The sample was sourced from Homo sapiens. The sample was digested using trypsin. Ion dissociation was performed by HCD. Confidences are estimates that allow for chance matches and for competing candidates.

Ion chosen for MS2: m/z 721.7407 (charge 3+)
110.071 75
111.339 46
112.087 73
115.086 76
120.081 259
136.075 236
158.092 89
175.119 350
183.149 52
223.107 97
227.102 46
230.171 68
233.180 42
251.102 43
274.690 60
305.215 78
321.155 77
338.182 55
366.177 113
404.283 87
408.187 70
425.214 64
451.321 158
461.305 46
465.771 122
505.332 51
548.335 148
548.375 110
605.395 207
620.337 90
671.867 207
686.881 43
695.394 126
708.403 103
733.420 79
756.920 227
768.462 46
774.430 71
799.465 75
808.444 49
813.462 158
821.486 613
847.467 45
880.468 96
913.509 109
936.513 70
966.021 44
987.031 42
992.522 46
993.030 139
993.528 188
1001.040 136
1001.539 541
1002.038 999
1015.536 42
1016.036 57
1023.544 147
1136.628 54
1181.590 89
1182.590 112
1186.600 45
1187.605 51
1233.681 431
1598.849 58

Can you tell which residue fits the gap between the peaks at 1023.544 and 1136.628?
The separation is 113.084, consistent with leucine or isoleucine (L/I) at residue mass 113.084.

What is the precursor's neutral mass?
In daltons, 2162.200, from (m/z − 1.00728) × 3.

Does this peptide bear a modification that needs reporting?
Yes, modified as follows: a TMTpro tag on the N-terminus.

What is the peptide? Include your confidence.
(+304.21)-VGSPERPLSDLGLISYR (confidence 0.99)

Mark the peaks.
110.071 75 n/a
111.339 46 n/a
112.087 73 R-NH3 immonium
115.086 76 n/a
120.081 259 n/a
136.075 236 Y immonium
158.092 89 y1-NH3+
175.119 350 y1+
183.149 52 n/a
223.107 97 internal SY-CO
227.102 46 internal PE
230.171 68 n/a
233.180 42 n/a
251.102 43 internal SY
274.690 60 n/a
305.215 78 cleaved tag
321.155 77 y2-NH3+
338.182 55 y2+
366.177 113 n/a
404.283 87 b1+
408.187 70 y3-NH3+
425.214 64 y3+
451.321 158 n/a
461.305 46 b2+
465.771 122 b6++
505.332 51 n/a
548.335 148 b3+
548.375 110 n/a
605.395 207 n/a
620.337 90 n/a
671.867 207 b10++
686.881 43 y12-NH3++
695.394 126 y12++
708.403 103 y6+
733.420 79 n/a
756.920 227 b12++
768.462 46 n/a
774.430 71 b5+
799.465 75 n/a
808.444 49 y14++
813.462 158 b13++
821.486 613 y7+
847.467 45 n/a
880.468 96 y16++
913.509 109 n/a
936.513 70 y8+
966.021 44 n/a
987.031 42 n/a
992.522 46 n/a
993.030 139 n/a
993.528 188 n/a
1001.040 136 n/a
1001.539 541 n/a
1002.038 999 n/a
1015.536 42 n/a
1016.036 57 n/a
1023.544 147 y9+
1136.628 54 y10+
1181.590 89 n/a
1182.590 112 n/a
1186.600 45 n/a
1187.605 51 n/a
1233.681 431 y11+
1598.849 58 y14-NH3+

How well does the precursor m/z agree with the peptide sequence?
Theoretical m/z = 721.7413, thus error = -0.8 ppm.

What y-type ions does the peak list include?
y1, y2, y3, y6, y7, y8, y9, y10, y11, y12, y14 and y16.

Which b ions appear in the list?
b1, b2, b3, b5, b6, b10, b12 and b13.